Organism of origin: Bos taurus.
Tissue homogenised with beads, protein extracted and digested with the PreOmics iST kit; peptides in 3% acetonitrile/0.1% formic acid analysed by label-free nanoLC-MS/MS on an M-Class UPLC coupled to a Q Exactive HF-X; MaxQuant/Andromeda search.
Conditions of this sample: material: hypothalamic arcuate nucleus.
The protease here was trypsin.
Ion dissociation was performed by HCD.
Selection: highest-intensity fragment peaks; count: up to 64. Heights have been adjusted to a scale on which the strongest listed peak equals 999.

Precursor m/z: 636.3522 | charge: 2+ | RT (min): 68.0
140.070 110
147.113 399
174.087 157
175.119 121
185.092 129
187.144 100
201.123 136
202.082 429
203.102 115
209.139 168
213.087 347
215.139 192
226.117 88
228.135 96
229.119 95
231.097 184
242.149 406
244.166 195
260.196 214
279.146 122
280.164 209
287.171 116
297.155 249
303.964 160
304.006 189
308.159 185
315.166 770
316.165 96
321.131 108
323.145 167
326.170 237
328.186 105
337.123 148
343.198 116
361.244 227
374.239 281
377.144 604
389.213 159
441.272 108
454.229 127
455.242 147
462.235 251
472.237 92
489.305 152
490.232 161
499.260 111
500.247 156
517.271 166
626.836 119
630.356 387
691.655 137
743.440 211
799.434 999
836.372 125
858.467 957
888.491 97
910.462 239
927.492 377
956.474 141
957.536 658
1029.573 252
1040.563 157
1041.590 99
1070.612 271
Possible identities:
1) NSLVDIIQQNK [0.99]
Mods: none | Precursor mass error: +1.4 ppm | Intensity explained: 37% | Backbone bonds with an ion: 8 of 10 | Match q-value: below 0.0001 | From protein: Dual specificity calcium/calmodulin-dependent 3',5'-cyclic nucleotide phosphodiesterase 1A (PDE1A, P14100) | Protein's organism: Bos taurus | Observed mass: 1270.690 Da
Explained peaks: 858.467 y7 | 315.166 b3 | 957.536 y8 | 202.082 b2 | 147.113 y1 | 630.356 y5 | 1070.612 y9 | 297.155 b3-H2O | 743.440 y6 | 517.271 y4 | 389.213 y3 | 174.087 a2 | 500.247 y4-NH3 | 287.171 a3 | 499.260 y4-H2O | 441.272 int LVDI | 328.186 int LVD
Further peaks fit a co-eluting peptide: ETLQYFQTLK, 2+, precursor 635.84. Ions: 231.097 b2 | 260.196 y2 | 361.244 y3 | 472.237 b4 | 489.305 y4 | 799.434 y6 | 927.492 y7